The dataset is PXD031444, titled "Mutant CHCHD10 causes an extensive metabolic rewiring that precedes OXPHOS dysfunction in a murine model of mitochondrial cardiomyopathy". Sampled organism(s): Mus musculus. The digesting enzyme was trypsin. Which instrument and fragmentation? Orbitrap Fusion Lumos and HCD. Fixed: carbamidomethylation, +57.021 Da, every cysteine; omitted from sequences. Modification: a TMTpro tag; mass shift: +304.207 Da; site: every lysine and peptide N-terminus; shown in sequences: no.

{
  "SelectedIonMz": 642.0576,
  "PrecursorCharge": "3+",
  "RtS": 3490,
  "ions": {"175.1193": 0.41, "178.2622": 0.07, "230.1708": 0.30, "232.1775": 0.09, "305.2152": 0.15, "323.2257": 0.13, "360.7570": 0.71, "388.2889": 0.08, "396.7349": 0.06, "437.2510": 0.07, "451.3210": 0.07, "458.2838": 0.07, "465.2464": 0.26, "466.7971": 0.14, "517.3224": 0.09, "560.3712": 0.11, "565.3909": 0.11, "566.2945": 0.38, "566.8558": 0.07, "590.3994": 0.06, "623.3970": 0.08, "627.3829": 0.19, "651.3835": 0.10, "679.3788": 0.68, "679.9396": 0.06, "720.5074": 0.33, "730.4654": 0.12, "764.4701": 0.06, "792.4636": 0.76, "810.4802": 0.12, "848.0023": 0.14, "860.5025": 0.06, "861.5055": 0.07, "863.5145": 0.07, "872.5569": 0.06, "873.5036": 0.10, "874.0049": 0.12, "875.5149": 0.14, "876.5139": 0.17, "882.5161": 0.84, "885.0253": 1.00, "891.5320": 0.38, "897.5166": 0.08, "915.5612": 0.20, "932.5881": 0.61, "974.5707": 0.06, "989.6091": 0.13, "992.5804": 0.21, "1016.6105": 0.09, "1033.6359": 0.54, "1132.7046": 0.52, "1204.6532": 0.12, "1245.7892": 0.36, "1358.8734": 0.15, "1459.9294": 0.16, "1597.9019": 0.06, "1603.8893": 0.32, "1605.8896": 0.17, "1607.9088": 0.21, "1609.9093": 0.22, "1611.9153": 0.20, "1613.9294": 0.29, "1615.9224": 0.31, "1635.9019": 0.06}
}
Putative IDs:
#1 CTLLVTPDLKR: 0.99
Elemental formula: C73[13C]14H152N18[15N]4O23S | Mass error: +1.9 ppm | Bonds covered: 8 of 10 | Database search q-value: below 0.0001 | Taxon: Mus musculus | Residues the ladder does not order: P7-D8, L9-K10
Ion assignments: y1 (175.1193), tag ion (305.2152), y3²⁺ (360.7570), a1 (437.2510), y5-NH3²⁺ (458.2838), b1 (465.2464), y5²⁺ (466.7971), y6²⁺ (517.3224), b2 (566.2945), y7²⁺ (566.8558), y2-NH3 (590.3994), y8²⁺ (623.3970), a3 (651.3835), b3 (679.3788), y9²⁺ (679.9396), y3 (720.5074), y10²⁺ (730.4654), a4 (764.4701), b4 (792.4636), b5 (891.5320), y5-NH3 (915.5612), y5 (932.5881), b6-H2O (974.5707), b6 (992.5804), y6-NH3 (1016.6105), y6 (1033.6359), y7 (1132.7046), b8 (1204.6532), y8 (1245.7892), y9 (1358.8734), y10 (1459.9294)